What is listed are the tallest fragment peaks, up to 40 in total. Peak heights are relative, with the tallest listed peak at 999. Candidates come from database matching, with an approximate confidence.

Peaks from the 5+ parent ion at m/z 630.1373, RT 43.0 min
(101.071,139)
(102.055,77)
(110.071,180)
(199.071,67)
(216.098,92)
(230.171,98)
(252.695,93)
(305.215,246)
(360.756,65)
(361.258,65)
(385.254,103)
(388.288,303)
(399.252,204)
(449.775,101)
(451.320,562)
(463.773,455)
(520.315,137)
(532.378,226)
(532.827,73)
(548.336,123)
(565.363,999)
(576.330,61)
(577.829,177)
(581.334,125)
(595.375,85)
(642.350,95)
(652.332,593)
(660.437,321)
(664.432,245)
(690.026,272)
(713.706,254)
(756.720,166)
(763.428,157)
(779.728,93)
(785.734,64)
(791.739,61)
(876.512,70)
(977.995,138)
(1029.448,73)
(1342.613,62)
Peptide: [TMTpro]-KVQHELDEAEERADIAESQVNK[TMTpro] - 70% / K[TMTpro]VQHELDEAEERADIAESQVNK[TMTpro] - 25%
Neutral mass: 3145.650 Da
Fragment assignments (top candidate): 451.320 -> y1; 565.363 -> y2; 664.432 -> y3; 532.378 -> b2; 660.437 -> b3; 399.252 -> b4^2+; 463.773 -> b5^2+; 520.315 -> b6^2+; 577.829 -> b7^2+; 642.350 -> b8^2+; 977.995 -> b14^2+; 652.332 -> b14^3+; 690.026 -> b15^3+; 713.706 -> b16^3+; 756.720 -> b17^3+; 785.734 -> b18^3+; 548.336 -> y2-17; 216.098 -> SQ internal; 101.071 -> Imm-Q; 102.055 -> Imm-E; 110.071 -> Imm-H; 305.215 -> tag ion

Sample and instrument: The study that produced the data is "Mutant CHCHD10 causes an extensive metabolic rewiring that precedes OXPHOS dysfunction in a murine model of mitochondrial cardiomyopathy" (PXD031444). The sample was sourced from Mus musculus. Experimental condition: material: heart. Cleaved with trypsin. The instrument was Orbitrap Fusion Lumos, and the fragmentation method was HCD.